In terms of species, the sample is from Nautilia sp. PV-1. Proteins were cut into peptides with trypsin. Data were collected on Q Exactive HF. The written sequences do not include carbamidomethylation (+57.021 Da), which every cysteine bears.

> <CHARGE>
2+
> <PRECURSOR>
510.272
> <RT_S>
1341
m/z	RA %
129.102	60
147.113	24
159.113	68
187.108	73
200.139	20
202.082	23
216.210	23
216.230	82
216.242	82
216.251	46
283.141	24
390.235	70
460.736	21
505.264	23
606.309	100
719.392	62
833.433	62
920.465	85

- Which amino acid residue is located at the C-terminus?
  Lysine (K).

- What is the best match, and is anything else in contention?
  VSNLTDKDK [almost certain]

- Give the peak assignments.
  y(1)-H2O at 129.102, y(1) at 147.113, a(2) at 159.113, b(2) at 187.108, int(SN) at 202.082, b(3)-H2O at 283.141, y(3) at 390.235, y(8)(2+) at 460.736, y(4) at 505.264, y(5) at 606.309, y(6) at 719.392, y(7) at 833.433, y(8) at 920.465

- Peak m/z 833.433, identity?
  mz=833.433; ion=y(7); description=the last 7 residues (NLTDKDK), charge 1+

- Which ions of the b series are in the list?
  b2.

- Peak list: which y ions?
  y1, y3, y4, y5, y6, y7 and y8.